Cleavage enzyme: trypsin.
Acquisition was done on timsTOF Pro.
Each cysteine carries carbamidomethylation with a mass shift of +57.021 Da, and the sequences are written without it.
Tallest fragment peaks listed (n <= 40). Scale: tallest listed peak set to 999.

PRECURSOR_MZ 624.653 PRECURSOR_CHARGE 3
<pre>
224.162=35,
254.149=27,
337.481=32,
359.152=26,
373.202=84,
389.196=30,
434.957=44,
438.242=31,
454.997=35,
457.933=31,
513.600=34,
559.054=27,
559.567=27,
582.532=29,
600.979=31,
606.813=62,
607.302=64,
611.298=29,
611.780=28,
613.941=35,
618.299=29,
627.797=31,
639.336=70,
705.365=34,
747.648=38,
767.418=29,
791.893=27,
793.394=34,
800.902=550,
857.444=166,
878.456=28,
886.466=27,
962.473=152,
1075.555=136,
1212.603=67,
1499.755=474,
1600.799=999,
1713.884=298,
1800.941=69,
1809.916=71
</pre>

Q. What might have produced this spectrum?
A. ASITSSLHIQETEQSLK
Estimated confidence: 90%

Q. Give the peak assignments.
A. 1600.799 -> y14; 800.902 -> y14++; 1499.755 -> y13; 1713.884 -> y15; 857.444 -> y15++; 962.473 -> y8; 1075.555 -> y9; 373.202 -> b4; 1800.941 -> y16; 1212.603 -> y10; 606.813 -> y10++; 705.365 -> y6; 600.979 -> y16+++; 389.196 -> int(SITS); 254.149 -> b3-H2O; 791.893 -> y14-H2O++; 359.152 -> int(QET)